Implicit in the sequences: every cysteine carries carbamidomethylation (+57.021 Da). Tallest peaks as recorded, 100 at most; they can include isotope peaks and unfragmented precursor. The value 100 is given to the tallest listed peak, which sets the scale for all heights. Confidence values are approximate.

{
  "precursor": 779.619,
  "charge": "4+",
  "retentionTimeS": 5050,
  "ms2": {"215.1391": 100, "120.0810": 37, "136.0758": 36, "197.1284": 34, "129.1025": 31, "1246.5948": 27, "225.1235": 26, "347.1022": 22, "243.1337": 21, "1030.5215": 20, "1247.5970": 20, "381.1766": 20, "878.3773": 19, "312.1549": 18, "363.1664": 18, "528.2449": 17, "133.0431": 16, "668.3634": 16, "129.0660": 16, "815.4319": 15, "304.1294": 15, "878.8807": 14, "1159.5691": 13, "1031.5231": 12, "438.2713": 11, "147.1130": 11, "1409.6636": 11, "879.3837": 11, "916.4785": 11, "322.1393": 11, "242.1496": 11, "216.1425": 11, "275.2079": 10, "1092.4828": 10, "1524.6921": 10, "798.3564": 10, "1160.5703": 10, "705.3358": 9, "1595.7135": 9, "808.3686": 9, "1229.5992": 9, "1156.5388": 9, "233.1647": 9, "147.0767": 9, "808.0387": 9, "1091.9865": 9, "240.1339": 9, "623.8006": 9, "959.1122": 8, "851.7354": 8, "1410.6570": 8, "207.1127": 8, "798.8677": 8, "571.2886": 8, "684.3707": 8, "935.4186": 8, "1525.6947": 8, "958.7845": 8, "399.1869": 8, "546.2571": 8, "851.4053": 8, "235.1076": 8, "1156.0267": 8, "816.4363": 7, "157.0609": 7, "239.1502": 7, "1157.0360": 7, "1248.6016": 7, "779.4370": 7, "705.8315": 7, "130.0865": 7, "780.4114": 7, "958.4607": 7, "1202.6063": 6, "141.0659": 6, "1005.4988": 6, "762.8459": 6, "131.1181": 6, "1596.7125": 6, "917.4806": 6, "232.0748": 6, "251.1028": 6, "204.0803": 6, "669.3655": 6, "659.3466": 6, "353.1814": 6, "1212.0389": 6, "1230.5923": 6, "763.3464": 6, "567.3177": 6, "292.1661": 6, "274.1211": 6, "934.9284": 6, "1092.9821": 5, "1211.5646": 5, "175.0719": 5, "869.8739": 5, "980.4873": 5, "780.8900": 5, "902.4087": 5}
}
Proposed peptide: ELSSFIQKGQELCADYSENTFTEYKK
Confidence in the match: 0.99
PTMs: only the fixed ones | Theoretical neutral mass: 3114.4492 Da | Matched intensity: 78% | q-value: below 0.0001 | Protein: Vitamin D-binding protein (GC, Q3MHN5) | Position in protein: 394-419 | Residues whose order the peaks leave open: E1-L2, S3-F5, I6-Q7, G9-E11
Identified fragments:
120.0810: immonium F
129.1025: y1-H2O
130.0865: y1-NH3
133.0431: immonium C(cam)
136.0758: immonium Y
147.0767: SS-CO internal
147.1130: y1
157.0609: SS-H2O internal
175.0719: SS internal
204.0803: CA-CO internal
207.1127: SF-CO internal
215.1391: a2
216.1425: a2 13C
225.1235: b2-H2O
232.0748: CA internal
235.1076: SF internal
242.1496: IQ internal
243.1337: b2
251.1028: YS internal
274.1211: LC internal
275.2079: y2
292.1661: YK internal
304.1294: SSF-H2O internal
312.1549: b3-H2O
322.1393: SSF internal
347.1022: CAD internal
363.1664: NTF internal
399.1869: b4-H2O
438.2713: y3
546.2571: b5-H2O
567.3177: y4
571.2886: y9-H2O++
623.8006: y10++
659.3466: b6-H2O
668.3634: y5
669.3655: y5 13C
705.3358: y11++
705.8315: y11++ 13C
762.8459: y12++
763.3464: y12++ 13C
798.3564: y13++
815.4319: y6
816.4363: y6 13C
851.4053: y21+++
851.7354: y21+++ 13C
869.8739: y14-NH3++
878.3773: y14++
878.8807: y14++ 13C
879.3837: y14++ 13C2
916.4785: y7
917.4806: y7 13C
934.9284: y15++
958.4607: y24+++
1030.5215: y8
1031.5231: y8 13C
1091.9865: y18++
1092.4828: y18++ 13C
1092.9821: y18++ 13C2
1156.0267: y19++
1159.5691: y9
1160.5703: y9 13C
1211.5646: y20-NH3++
1229.5992: b11-H2O
1230.5923: b11-H2O 13C
1246.5948: y10
1247.5970: y10 13C
1248.6016: y10 13C2
1409.6636: y11
1410.6570: y11 13C
1524.6921: y12
1525.6947: y12 13C
1595.7135: y13
1596.7125: y13 13C

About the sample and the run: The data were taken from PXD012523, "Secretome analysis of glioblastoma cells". Source species: Homo sapiens. The study asks which proteins glioblastoma cells secrete under hypoxia in a PERK-dependent way. Conditioned serum-free media from LN308 cells were collected after 72 h under hypoxia or normoxia, with or without the PERK inhibitor GSK2606414, and analysed by label-free shotgun proteomics. The sample: strain: LN308 glioblastoma cell line; material: conditioned medium (secretome); medium: serum-free DMEM; extract: ethanol-precipitated proteins, tryptic digest. Enzyme: trypsin. Instrument used: Q Exactive. Fragmentation used: HCD.